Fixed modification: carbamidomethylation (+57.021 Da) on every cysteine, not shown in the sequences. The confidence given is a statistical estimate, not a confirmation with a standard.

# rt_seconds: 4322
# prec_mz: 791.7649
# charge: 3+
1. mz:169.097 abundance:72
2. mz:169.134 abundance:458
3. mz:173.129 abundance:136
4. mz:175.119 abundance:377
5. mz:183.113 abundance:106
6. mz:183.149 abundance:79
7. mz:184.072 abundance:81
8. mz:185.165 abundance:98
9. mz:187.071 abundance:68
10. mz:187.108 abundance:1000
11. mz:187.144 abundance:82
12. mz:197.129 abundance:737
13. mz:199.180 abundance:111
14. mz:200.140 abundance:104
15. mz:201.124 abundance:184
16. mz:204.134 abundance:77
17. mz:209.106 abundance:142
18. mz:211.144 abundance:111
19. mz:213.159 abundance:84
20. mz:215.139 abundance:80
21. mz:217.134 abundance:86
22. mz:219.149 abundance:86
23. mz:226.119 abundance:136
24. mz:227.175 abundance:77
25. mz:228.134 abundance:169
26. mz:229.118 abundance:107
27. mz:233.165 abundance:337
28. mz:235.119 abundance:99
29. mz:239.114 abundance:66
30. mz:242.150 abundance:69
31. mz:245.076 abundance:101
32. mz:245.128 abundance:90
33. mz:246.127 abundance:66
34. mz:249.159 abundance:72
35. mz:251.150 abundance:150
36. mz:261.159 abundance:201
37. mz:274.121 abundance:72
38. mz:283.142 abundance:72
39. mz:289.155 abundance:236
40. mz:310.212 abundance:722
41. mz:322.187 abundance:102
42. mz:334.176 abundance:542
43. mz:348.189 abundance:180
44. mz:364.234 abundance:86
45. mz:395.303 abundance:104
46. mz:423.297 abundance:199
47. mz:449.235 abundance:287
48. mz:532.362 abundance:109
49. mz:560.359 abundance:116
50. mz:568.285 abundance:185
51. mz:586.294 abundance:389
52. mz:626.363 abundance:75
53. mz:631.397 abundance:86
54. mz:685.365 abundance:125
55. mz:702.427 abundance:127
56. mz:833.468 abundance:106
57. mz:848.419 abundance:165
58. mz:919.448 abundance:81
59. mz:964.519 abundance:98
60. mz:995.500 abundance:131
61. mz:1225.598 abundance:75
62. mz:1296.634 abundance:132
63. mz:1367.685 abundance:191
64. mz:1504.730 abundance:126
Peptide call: SVFLPVLLHAAMVFYVHTGSGK [0.99]
Chemical formula: C113H173N27O27S
Precursor error: +0.6 ppm
Matched intensity: 46%
Bond coverage: 13 of 21
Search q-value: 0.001
Specificity: one end was not made by the enzyme
Peak labels:
- b2-H2O, 169.097
- b2, 187.108
- y2, 204.134
- internal-AAM, 274.121
- internal-LPV, 310.212
- internal-LHA, 322.187
- b3, 334.176
- y4, 348.189
- internal-LLH, 364.234
- internal-LPVL, 423.297
- y5, 449.235
- internal-PVLLH, 560.359
- y6-H2O, 568.285
- y6, 586.294
- internal-PVLLHA, 631.397
- y7, 685.365
- y8, 848.419
- y9, 995.500
- y11, 1225.598
- y12, 1296.634
- y13, 1367.685
- y14, 1504.730

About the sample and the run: The digest was prepared with trypsin. Fragmentation | HCD.